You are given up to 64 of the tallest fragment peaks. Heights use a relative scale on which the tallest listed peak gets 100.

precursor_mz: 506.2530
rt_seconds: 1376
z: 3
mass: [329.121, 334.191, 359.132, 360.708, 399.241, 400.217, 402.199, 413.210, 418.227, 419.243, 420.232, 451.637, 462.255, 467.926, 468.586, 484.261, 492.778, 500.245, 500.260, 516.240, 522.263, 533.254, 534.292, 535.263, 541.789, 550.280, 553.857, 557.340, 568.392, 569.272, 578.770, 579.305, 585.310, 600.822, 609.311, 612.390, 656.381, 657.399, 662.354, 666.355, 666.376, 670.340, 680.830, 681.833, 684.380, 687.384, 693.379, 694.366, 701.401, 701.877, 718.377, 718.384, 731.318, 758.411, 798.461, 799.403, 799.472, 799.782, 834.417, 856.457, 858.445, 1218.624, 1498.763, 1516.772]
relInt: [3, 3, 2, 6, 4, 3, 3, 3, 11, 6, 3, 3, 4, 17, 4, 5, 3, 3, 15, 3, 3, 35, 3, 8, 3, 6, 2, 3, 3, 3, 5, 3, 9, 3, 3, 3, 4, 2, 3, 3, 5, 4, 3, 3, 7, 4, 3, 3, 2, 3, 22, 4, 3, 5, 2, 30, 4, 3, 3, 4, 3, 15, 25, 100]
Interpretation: DAIREVDGKN[+0.9840]GWR
Conf.: 99%
Matched intensity: 55%
Backbone bonds with an ion: 6 of 12
Neutral mass: 1515.737 Da
Matched peaks:
- internal IRE, 399.241
- y_3-H2O, 400.217
- y_3, 418.227
- b_9-NH3 2+, 484.261
- parent-H2O 3+, 500.260
- y_9-H2O 2+, 522.263
- y_4, 533.254
- b_10 2+, 550.280
- b_5, 585.310
- y_10 2+, 609.311
- a_6, 656.381
- b_6-H2O, 666.355
- b_6, 684.380
- y_6, 718.377
- b_7, 799.403
- parent, 1516.772

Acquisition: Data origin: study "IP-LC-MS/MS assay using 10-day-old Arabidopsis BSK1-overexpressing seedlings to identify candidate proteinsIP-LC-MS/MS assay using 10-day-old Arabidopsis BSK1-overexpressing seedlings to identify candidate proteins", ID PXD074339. The sample derives from Arabidopsis thaliana. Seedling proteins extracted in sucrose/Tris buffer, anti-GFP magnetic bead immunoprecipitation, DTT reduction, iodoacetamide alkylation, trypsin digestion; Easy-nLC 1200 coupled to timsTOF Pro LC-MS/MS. Digestion: trypsin. Instrument = timsTOF Pro; fragmentation = CID.